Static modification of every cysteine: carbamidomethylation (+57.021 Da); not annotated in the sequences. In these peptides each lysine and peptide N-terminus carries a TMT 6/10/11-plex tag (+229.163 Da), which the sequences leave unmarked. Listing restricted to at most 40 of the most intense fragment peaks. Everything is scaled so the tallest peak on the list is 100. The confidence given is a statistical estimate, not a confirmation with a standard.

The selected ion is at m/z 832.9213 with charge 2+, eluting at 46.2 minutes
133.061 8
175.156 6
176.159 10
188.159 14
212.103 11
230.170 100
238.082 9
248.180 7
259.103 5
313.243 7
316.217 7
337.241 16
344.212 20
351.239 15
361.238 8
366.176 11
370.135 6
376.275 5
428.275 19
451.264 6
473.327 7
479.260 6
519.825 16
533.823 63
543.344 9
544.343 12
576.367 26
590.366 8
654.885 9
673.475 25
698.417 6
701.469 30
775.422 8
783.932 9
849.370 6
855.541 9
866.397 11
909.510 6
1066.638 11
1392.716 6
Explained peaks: 230.170 [tag ion] | 533.823 [b6^2] | 701.469 [b2] | 673.475 [a2] | 344.212 [b1] | 1066.638 [b6] | 866.397 [y9-H3PO4] | 366.176 [int PGPN] | 855.541 [b4] | 654.885 [b8^2] | 783.932 [precursor-H3PO4^2] | 590.366 [b7^2] | 133.061 [y1] | 316.217 [a1] | 479.260 [int PGPNI] | 259.103 [y3-H3PO4]
Potential peptides:
1. NKPGPNIES(+79.97)GN	99%
Chemical formula: C62[13C]8H116N17[15N]2O25P; Theoretical neutral mass: 1663.8336 Da; Protein's organism: Homo sapiens; Precursor neutral mass: 1663.828 Da

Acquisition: The specimen is from Homo sapiens. Digestion: trypsin. MS instrument: Q Exactive.